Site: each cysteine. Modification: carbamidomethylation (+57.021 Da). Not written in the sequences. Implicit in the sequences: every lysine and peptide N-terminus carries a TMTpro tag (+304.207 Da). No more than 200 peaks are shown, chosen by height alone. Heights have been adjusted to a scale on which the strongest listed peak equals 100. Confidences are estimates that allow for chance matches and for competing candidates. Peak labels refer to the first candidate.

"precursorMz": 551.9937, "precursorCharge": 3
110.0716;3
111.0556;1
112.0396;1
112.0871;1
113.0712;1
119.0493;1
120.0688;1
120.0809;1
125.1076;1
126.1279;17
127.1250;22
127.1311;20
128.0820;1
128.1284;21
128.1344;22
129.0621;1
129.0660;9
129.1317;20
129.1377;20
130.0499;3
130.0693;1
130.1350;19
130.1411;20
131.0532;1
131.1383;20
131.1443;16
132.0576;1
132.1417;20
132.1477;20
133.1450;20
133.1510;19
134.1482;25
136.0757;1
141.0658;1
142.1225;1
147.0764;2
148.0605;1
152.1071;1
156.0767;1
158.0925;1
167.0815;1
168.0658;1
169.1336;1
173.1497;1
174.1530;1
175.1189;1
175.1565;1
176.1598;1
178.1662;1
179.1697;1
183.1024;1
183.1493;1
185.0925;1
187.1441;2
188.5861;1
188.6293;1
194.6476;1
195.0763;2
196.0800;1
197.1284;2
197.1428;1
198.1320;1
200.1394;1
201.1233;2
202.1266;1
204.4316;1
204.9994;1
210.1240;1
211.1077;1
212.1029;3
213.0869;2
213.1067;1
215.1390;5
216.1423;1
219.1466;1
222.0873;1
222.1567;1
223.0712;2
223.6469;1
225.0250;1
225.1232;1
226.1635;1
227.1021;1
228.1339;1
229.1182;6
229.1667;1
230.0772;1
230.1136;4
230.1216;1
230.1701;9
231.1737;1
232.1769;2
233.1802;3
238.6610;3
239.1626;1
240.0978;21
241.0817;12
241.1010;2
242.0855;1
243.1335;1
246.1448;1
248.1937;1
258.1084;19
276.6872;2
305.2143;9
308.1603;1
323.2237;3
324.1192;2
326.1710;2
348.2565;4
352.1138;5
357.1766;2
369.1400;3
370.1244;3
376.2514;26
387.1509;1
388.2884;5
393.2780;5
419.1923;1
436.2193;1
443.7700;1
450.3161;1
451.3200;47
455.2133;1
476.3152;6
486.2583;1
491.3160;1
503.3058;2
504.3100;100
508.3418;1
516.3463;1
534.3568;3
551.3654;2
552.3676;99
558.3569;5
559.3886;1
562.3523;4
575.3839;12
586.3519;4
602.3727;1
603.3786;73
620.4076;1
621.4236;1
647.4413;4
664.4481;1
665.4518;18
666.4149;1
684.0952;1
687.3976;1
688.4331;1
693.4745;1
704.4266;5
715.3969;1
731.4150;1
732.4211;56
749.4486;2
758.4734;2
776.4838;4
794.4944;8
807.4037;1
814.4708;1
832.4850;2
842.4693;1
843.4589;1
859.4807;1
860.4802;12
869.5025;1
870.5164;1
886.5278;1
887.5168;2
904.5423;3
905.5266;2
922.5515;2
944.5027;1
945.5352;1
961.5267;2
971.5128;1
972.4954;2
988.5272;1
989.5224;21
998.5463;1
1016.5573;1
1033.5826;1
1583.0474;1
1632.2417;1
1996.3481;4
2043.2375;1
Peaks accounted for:
y1 +K	451.3200
y1^2+	226.1635
y2^2+ +T	276.6872
y3 +L	665.4518
y4 +E	794.4944
y5 +Q	922.5515
b1 +A	376.2514
b2 +Q	504.3100
b3 +V	603.3786
b4 +E	732.4211
b5 +Q	860.4802
b6 +E	989.5224
y2-H2O	534.3568
y3-H2O	647.4413
y4-H2O	776.4838
y5-H2O	904.5423
y5-NH3	905.5266
y6-H2O	1033.5826
b3-NH3	586.3519
b4-NH3	715.3969
b5-H2O	842.4693
b5-NH3	843.4589
b6-H2O	971.5128
b6-NH3	972.4954
a1	348.2565
a2	476.3152
a3	575.3839
a4	704.4266
a5	832.4850
a6	961.5267
LT-CO internal	187.1441
LT-H2O internal	197.1284
QV-CO internal	200.1394
VE-CO internal	201.1233
VE-H2O internal	211.1077
LT internal	215.1390
EL-H2O internal	225.1232
QV internal	228.1339
VE internal	229.1182
EQ-CO internal	230.1136
EQ-H2O internal	240.0978
EL internal	243.1335
EQ internal	258.1084
QVE internal	357.1766
EQE-H2O internal	369.1400
EQE internal	387.1509
whole tag	305.2143
reporter	126.1279
reporter	127.1250
reporter	127.1311
reporter	128.1284
reporter	128.1344
reporter	129.1317
reporter	129.1377
reporter	130.1350
reporter	130.1411
reporter	131.1383
reporter	131.1443
reporter	132.1417
reporter	132.1477
reporter	133.1450
reporter	133.1510
reporter	134.1482
LT-H2O internal isotope	198.1320
VE-CO internal isotope	202.1266
LT internal isotope	216.1423
EQ-H2O internal isotope	241.1010
Top candidate: AQVEQELTK [firm, 99%]
PTMs: only the fixed ones
Molecular formula: C60[13C]14H126N14[15N]4O23
Calculated mass: 1652.9594 Da
Matched intensity: 77%
Protein: Plectin isoform X1 (LOC103048428, A0A9F3QTW4)
Protein positions: 2182-2190

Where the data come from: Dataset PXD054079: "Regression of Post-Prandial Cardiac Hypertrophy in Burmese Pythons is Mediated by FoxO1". organism=Python bivittatus. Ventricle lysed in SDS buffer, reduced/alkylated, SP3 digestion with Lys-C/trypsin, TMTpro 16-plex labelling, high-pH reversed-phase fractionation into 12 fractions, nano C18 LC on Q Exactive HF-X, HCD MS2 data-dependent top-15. Sample conditions: material: heart ventricle tissue; mixed: pooled feeding timepoints (TMT multiplex). Cleavage enzyme: trypsin. The data come from Q Exactive HF-X. Fragment m/z values are singly charged equivalents where a charge could be assigned, and as recorded otherwise.